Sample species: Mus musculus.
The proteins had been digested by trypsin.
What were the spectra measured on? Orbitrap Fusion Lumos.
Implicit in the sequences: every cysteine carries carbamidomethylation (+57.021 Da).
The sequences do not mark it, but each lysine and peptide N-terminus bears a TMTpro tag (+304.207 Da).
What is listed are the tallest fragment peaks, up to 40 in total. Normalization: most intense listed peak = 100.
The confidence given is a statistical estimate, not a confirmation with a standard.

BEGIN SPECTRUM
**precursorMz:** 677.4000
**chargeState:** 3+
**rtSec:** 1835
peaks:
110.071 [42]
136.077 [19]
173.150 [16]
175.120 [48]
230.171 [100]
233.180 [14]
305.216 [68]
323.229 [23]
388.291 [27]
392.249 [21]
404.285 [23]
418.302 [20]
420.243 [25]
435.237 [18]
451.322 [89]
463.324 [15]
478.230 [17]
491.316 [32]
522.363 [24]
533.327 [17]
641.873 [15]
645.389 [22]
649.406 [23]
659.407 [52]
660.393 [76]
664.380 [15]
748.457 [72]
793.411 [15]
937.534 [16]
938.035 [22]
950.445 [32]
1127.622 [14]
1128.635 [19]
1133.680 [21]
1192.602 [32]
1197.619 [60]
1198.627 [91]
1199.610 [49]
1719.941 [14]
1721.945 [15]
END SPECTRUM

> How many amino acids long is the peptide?
A total of 10 residues.

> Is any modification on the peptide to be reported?
Negative.

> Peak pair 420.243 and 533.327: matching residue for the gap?
A gap of 113.084 fits leucine or isoleucine (L/I), residue mass 113.084.

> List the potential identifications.
DLMEGKPEAK 99%

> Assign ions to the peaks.
451.322 -> y1, 522.363 -> y2, 748.457 -> y4, 420.243 -> b1, 533.327 -> b2, 793.411 -> b4, 641.873 -> b6++, 392.249 -> a1, 659.407 -> int KPE, 305.216 -> whole tag

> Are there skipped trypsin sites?
Zero missed sites.

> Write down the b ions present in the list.
b1, b2, b4 and b6.

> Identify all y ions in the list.
y1, y2 and y4.

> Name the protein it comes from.
Cytochrome c oxidase assembly protein COX19 (Cox19, Q8K0C8), residues 80 to 89.